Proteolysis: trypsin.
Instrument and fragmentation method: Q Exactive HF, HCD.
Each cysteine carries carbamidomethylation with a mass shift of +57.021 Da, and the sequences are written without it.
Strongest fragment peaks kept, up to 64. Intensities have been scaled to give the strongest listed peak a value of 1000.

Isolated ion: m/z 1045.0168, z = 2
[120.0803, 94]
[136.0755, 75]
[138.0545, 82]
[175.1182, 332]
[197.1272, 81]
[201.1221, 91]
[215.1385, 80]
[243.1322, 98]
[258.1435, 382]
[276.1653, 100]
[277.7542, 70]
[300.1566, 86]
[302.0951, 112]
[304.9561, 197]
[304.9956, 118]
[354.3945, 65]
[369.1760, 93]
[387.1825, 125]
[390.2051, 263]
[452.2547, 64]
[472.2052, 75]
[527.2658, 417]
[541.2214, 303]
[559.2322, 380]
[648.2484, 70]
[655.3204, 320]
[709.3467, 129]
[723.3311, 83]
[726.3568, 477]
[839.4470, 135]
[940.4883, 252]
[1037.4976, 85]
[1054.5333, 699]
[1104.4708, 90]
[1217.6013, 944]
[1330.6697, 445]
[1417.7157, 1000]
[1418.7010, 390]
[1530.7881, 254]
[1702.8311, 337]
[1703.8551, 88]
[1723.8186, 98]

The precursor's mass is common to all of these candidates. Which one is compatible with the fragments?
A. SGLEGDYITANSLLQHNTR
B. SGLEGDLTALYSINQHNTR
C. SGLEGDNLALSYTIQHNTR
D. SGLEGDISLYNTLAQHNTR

Chosen: D (SGLEGDISLYNTLAQHNTR).

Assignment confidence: very strong, 99%
Assignments: y1 at 175.1182, y2 at 276.1653, y3 at 390.2051, y4 at 527.2658, y5 at 655.3204, y6 at 726.3568, y7 at 839.4470, y8 at 940.4883, y9 at 1054.5333, y10 at 1217.6013, y11 at 1330.6697, y12 at 1417.7157, y13 at 1530.7881, y15 at 1702.8311, b3 at 258.1435, b4 at 387.1825, b6 at 559.2322, y6-NH3 at 709.3467, y9-NH3 at 1037.4976, b4-H2O at 369.1760, b6-H2O at 541.2214, int(TL-H2O) at 197.1272, int(IS) at 201.1221, int(TL) at 215.1385, int(LE) at 243.1322, int(EGD) at 302.0951, Y immonium at 136.0755